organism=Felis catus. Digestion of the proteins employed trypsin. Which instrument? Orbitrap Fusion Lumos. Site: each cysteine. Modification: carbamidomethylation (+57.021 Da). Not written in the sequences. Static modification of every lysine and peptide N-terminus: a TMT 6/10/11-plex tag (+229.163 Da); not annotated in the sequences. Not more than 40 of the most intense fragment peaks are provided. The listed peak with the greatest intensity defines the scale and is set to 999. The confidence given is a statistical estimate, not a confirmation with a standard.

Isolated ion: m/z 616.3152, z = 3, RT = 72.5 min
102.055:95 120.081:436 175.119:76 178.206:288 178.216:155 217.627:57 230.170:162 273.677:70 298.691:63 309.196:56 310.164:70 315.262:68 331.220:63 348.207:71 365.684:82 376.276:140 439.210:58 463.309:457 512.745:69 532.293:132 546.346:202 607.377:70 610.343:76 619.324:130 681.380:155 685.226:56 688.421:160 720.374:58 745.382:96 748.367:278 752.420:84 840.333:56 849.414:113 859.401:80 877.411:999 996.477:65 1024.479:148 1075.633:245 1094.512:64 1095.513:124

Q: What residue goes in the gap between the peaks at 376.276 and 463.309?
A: Here the gap is 87.033, a match for serine (S) with its residue mass of 87.032.

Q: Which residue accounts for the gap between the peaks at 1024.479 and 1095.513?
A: The gap amounts to 71.034; the matching residue is alanine (A) at residue mass 71.037.

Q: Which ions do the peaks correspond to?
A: y1 +K (376.276); y2 +S (463.309); y3 +M(+15.99) (610.343); y4 +A (681.380); y5 +A (752.420); b1 +T (331.220); b3 +SN (532.293); b4 +S (619.324); b5 +E (748.367); b6 +E (877.411); b7 +F (1024.479); b8 +A (1095.513); y3-CH4SO (546.346); y5-CH4SO (688.421); b6-H2O (859.401); a5 (720.374); a6 (849.414); E immonium (102.055); F immonium (120.081); tag ion (230.170)

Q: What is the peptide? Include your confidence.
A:
  TSNSEEFAAAM(+15.99)SK - very high

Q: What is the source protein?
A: Vitellogenin domain-containing protein (APOB, A0ABI7X5H2), residues 111 to 123.

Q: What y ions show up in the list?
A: y1, y2, y3, y4 and y5.